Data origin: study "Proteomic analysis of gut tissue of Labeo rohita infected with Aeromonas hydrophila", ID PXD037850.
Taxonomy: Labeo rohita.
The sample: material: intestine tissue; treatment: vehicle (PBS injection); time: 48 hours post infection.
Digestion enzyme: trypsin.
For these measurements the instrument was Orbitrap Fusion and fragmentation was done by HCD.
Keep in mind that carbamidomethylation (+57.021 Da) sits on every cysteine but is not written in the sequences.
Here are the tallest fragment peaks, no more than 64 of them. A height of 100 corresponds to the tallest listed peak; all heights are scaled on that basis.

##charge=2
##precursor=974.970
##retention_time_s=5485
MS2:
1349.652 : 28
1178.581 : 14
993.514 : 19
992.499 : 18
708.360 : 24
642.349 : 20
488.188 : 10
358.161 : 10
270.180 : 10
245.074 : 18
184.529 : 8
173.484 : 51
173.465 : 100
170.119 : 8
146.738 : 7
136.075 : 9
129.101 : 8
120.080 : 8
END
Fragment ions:
136.075,immonium Y
358.161,b3+
708.360,y5+
992.499,y8+
1178.581,y9+
1349.652,y11+
Assignment: EIDELGNWNAVYQEIR (90%)
Modified residues: none; Chemical formula: C86H129N23O29; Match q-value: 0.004; Measured neutral mass: 1947.925 Da; Order taken from the database: E1-D3, E4-L5, G6-N7, N9-V11, Y12-R16